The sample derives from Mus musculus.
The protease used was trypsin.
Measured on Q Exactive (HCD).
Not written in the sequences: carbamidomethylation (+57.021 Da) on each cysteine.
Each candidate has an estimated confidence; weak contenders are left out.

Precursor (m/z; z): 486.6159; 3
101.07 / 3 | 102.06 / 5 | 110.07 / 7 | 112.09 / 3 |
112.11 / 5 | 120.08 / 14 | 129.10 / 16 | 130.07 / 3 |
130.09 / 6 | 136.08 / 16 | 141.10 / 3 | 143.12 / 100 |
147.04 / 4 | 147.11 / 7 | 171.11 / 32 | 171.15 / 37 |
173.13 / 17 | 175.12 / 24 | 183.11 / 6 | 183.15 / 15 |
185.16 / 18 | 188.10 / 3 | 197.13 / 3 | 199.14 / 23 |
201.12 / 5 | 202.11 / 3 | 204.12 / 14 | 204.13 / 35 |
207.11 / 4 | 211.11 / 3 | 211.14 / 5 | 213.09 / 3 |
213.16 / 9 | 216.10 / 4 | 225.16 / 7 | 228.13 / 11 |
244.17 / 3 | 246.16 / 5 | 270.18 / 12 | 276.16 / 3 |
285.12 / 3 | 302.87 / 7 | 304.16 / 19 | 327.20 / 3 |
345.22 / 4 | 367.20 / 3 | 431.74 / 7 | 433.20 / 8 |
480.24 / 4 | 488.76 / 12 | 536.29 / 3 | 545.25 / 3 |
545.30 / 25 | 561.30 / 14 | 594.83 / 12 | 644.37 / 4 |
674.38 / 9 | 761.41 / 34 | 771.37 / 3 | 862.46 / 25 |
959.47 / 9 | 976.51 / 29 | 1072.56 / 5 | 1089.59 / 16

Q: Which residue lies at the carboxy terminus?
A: That is arginine (R).

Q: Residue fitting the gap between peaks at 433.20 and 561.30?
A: The residue matching the gap of 128.10 is lysine (K), residue mass 128.09.

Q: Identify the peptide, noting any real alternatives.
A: GIVVLNTSLKEER
Reliability: 0.99

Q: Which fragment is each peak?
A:
y1 +R: 175.12
y2 +E: 304.16
y3 +E: 433.20
y4 +K: 561.30
y5 +L: 674.38
y6 +S: 761.41
y7 +T: 862.46
y7^2+: 431.74
y8 +N: 976.51
y8^2+: 488.76
y9 +L: 1089.59
y9^2+: 545.30
y10^2+ +V: 594.83
y11^2+ +V: 644.37
b2 +GI: 171.11
b3 +V: 270.18
y8-NH3: 959.47
y8-NH3^2+: 480.24
y9-NH3: 1072.56
y9-H2O^2+: 536.29
a2: 143.12
internal VV-CO: 171.15
internal SL-CO: 173.13
internal SL-H2O: 183.11
internal IV-CO: 185.16
internal NT-CO: 188.10
internal VV: 199.14
internal SL: 201.12
internal IV: 213.16
internal NT: 216.10
internal LN: 228.13
internal VLN: 327.20
immonium E: 102.06
immonium R-NH3: 112.09